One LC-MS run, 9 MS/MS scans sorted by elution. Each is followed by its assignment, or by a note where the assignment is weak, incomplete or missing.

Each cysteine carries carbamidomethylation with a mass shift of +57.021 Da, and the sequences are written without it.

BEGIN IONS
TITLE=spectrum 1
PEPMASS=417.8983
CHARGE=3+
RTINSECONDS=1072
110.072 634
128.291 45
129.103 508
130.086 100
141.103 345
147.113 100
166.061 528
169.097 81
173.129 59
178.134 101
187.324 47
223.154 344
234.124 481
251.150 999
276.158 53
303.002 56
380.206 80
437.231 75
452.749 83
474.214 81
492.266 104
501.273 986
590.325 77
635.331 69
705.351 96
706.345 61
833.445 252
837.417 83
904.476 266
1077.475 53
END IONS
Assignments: 147.113 (y1); 590.325 (y5); 705.351 (y6); 833.445 (y7); 904.476 (y8); 452.749 (y8++); 501.273 (y9++); 380.206 (y10+++); 251.150 (b2); 129.103 (y1-H2O); 130.086 (y1-NH3); 492.266 (y9-H2O++); 223.154 (a2); 141.103 (internal PA-CO); 169.097 (internal PA); 110.072 (Imm-H)
Leading candidate: LHPAKDREGTK (confident, 99%)
Error: -0.1 ppm
Intensity explained: 74%
Species: Homo sapiens
Precursor neutral mass: 1250.673 Da

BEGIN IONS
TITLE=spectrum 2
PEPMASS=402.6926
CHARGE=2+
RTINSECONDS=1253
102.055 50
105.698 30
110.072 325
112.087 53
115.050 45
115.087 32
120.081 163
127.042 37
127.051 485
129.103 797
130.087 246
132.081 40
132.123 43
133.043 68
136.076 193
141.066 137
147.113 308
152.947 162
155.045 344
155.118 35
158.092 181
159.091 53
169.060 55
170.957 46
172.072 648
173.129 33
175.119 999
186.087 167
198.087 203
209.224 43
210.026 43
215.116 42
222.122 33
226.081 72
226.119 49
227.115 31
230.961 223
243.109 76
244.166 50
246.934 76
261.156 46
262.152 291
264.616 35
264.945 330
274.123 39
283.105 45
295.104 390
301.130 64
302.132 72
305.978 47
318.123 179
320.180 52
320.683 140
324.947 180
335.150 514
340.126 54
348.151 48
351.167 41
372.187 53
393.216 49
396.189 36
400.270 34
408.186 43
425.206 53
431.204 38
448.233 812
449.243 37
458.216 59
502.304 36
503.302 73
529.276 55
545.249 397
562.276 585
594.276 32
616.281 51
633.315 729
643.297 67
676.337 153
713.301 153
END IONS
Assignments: 175.119 (y1); 335.150 (y2); 448.233 (y3); 562.276 (y4); 633.315 (y5); 172.072 (b2); 243.109 (b3); 158.092 (y1-NH3); 318.123 (y2-NH3); 431.204 (y3-NH3); 545.249 (y4-NH3); 155.045 (b2-NH3); 226.081 (b3-NH3); 340.126 (b4-NH3); 215.116 (a3); 186.087 (internal NA); 274.123 (internal LC); 112.087 (Imm-R-NH3); 133.043 (Imm-C(cam))
Leading candidate: GNANLCR (confident, 99%)
Error: -0.2 ppm
Intensity explained: 47%
Species: Homo sapiens
Precursor neutral mass: 803.371 Da

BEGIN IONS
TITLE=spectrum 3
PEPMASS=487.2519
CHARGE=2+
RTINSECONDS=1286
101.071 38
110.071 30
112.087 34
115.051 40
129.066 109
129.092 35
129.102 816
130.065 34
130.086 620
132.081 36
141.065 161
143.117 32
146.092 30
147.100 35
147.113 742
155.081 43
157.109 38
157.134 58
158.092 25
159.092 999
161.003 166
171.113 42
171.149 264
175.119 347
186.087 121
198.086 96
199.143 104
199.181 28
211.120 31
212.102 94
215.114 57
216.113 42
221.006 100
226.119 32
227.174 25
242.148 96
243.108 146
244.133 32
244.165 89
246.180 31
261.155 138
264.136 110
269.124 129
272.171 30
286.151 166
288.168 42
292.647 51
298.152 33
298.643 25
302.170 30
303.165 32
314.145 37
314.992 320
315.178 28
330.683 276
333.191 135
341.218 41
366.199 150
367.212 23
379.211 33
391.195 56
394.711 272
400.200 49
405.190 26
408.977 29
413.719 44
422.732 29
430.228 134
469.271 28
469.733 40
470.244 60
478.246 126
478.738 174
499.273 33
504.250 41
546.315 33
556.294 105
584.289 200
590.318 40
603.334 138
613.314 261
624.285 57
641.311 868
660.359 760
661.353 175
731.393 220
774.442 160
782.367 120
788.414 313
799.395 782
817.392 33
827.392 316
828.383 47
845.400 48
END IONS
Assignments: none made
Leading candidate: unknown
Precursor neutral mass: 972.489 Da

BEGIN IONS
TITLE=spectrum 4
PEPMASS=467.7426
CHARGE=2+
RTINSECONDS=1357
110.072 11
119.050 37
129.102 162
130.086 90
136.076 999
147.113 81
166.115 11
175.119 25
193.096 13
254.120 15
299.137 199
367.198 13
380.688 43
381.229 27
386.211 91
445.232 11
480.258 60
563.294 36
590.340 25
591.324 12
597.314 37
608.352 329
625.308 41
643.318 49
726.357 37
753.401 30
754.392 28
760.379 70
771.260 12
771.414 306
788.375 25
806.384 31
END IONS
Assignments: 175.119 (y1); 806.384 (y7); 760.379 (b7); 380.688 (b7++); 788.375 (y7-H2O)
Leading candidate: KGACEITR (possible, 40%); KKEEMNR (unlikely, 10%); something unlisted (possible, 50%)
Precursor neutral mass: 933.471 Da

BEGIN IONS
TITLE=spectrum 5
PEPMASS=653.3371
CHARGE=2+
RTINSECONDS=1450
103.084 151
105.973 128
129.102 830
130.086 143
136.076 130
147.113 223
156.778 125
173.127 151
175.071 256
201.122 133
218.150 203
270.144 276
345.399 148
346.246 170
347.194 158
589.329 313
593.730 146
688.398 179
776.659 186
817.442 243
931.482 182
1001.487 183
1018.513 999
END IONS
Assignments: 147.113 (y1); 218.150 (y2); 346.246 (y3); 589.329 (y5); 688.398 (y6); 817.442 (y7); 931.482 (y8); 1018.513 (y9); 175.071 (b2); 129.102 (y1-H2O); 130.086 (y1-NH3); 201.122 (y2-NH3); 1001.487 (y9-NH3); 270.144 (b3-H2O)
Leading candidate: SSLSNEVNEKAK (confident, 99%)
Error: +1.9 ppm
Intensity explained: 77%
Species: Homo sapiens
Precursor neutral mass: 1304.660 Da

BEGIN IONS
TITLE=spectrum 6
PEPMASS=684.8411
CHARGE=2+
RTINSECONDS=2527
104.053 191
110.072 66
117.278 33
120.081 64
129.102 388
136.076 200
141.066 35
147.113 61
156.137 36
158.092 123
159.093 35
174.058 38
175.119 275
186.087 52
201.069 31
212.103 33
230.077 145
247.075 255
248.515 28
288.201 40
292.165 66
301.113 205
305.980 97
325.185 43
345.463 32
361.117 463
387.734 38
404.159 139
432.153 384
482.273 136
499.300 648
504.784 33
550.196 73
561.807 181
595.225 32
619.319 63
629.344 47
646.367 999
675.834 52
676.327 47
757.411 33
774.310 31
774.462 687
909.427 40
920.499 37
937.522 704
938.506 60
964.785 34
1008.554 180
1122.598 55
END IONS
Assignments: 175.119 (y1); 288.201 (y2); 499.300 (y4); 646.367 (y5); 774.462 (y6); 387.734 (y6++); 937.522 (y7); 1008.554 (y8); 504.784 (y8++); 1122.598 (y9); 561.807 (y9++); 619.319 (y10++); 247.075 (b2); 361.117 (b3); 432.153 (b4); 158.092 (y1-NH3); 482.273 (y4-NH3); 629.344 (y5-NH3); 920.499 (y7-NH3); 404.159 (a4); 675.834 (precursor-H2O++); 676.327 (precursor-NH3++); 186.087 (internal NA); 212.103 (internal PN); 230.077 (internal DN); 292.165 (internal YK); 301.113 (internal DNA); 325.185 (internal PNL); 104.053 (Imm-M); 120.081 (Imm-F); 136.076 (Imm-Y)
Leading candidate: MDNAYKFPNLR (confident, 99%)
Error: +1.5 ppm
Intensity explained: 85%
Species: Homo sapiens
Precursor neutral mass: 1367.668 Da

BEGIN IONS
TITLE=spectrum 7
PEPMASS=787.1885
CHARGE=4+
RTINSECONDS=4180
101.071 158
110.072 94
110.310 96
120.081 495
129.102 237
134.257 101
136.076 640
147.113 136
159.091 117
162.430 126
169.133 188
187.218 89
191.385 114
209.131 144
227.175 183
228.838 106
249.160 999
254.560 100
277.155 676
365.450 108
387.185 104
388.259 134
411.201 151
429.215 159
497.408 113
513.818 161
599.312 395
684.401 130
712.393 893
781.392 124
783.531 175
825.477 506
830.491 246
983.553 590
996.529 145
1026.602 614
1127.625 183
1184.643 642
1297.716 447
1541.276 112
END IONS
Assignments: 147.113 (y1); 388.259 (y3); 830.491 (y7); 1026.602 (y9); 513.818 (y9++); 599.312 (b5); 712.393 (b6); 825.477 (b7); 983.553 (b9); 996.529 (b17++); 129.102 (y1-H2O); 120.081 (b2-NH3++); 684.401 (a6); 227.175 (internal LL); 387.185 (internal TGLD); 101.071 (Imm-Q); 136.076 (Imm-Y)
Leading candidate: VRDVELLTGLDFYQDKVQPVSEILQLK (probable, 90%)
Error: +5.7 ppm
Intensity explained: 53%
Species: Homo sapiens
Precursor neutral mass: 3144.725 Da

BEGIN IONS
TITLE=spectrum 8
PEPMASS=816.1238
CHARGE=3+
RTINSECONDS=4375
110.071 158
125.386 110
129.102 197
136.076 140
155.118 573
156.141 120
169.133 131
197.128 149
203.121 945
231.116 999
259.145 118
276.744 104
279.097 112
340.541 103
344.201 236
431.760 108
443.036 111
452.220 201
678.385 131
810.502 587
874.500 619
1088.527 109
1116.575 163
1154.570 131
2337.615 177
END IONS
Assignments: 452.220 (y4); 678.385 (y6); 874.500 (y8); 231.116 (b2); 344.201 (b3); 129.102 (y1-H2O); 810.502 (y8-CH4SO); 203.121 (a2); 169.133 (internal PV-CO); 197.128 (internal PV)
Leading candidate: VMLVNSMNTVKELLPVLISAM[Oxidation]K (possible, 60%); something unlisted (possible, 40%)
Precursor neutral mass: 2445.350 Da

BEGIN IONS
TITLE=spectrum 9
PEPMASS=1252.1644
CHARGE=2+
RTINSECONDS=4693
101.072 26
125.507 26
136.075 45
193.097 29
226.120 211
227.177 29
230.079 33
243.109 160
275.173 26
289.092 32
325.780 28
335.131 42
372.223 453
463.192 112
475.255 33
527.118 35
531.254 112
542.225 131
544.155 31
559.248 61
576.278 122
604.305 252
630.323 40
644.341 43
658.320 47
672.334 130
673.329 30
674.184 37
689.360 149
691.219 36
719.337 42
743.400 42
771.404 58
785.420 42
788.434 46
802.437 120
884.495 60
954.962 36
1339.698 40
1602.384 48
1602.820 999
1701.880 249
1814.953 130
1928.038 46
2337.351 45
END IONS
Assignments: 475.255 (y5); 604.305 (y6); 719.337 (y7); 1602.820 (y16); 1701.880 (y17); 1814.953 (y18); 1928.038 (y19); 335.131 (b3); 463.192 (b4); 576.278 (b5); 689.360 (b6); 802.437 (b7); 559.248 (b5-NH3); 672.334 (b6-NH3); 785.420 (b7-NH3); 884.495 (b8-NH3); 193.097 (a2); 243.109 (internal NQ); 101.072 (Imm-Q); 136.075 (Imm-Y)
Leading candidate: GYNQILIVPMGATSILIDEAAASR (probable, 90%)
Error: -0.4 ppm
Intensity explained: 63%
Species: Homo sapiens
Precursor neutral mass: 2502.314 Da

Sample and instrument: Species of origin: Homo sapiens. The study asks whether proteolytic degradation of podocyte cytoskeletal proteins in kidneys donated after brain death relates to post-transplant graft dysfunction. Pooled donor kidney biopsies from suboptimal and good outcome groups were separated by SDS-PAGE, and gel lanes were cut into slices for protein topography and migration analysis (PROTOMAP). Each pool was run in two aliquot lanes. Conditions of this sample: run type: fraction series; material: kidney cortex biopsy, pooled; fraction: gel slice 06. Digested with trypsin. Mass spectrometer: Q Exactive HF.